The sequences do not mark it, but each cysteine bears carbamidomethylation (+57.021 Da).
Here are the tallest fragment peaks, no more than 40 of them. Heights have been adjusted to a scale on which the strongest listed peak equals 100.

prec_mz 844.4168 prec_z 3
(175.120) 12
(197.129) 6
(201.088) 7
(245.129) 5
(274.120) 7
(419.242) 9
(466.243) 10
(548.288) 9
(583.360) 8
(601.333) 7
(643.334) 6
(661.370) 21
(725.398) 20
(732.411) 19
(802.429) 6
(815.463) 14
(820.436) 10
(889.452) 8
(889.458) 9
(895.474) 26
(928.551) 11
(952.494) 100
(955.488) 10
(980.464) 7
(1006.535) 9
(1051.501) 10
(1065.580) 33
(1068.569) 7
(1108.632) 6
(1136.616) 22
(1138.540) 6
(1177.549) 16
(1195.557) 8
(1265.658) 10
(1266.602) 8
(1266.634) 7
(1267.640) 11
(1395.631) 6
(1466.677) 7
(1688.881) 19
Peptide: AGVHTPVSACASGAEAIGYAIEMIR
Match probability: 99%
Mods: only the fixed ones
Chemical formula: C108H175N31O35S2
Calculated mass: 2530.2308 Da
Mass error: -0.9 ppm
Explained intensity: 69%
Bonds covered: 16 of 24
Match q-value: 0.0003
Protein match: 3-oxoacyl-[acyl-carrier-protein] synthase 2 (fabF5, A0ABY3Z8A9)
Observed mass: 2530.229 Da
Order not fixed by the main ion series: A1-T5, P6-A9, M23-I24
Fragment matches: y1 (175.120), internal-PV (197.129), internal-AE (201.088), y3 (419.242), b5 (466.243), y4 (548.288), y5 (661.370), y6 (732.411), b9-H2O (802.429), b9 (820.436), y7 (895.474), y8 (952.494), b10 (980.464), b11 (1051.501), y9 (1065.580), y10 (1136.616), b12 (1138.540), b13-H2O (1177.549), b13 (1195.557), y11 (1265.658), b14 (1266.602), b15 (1395.631), b16 (1466.677)

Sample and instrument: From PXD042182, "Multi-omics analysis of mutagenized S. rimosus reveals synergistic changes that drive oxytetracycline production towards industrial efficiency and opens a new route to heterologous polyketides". The biological material was derived from Streptomyces rimosus subsp. rimosus. Recorded for this sample: material: cells. Peptides were generated by digestion with trypsin. The measurements were made on Q Exactive HF. Multiply charged fragments may be listed at their singly charged m/z, since the data were charge-deconvoluted.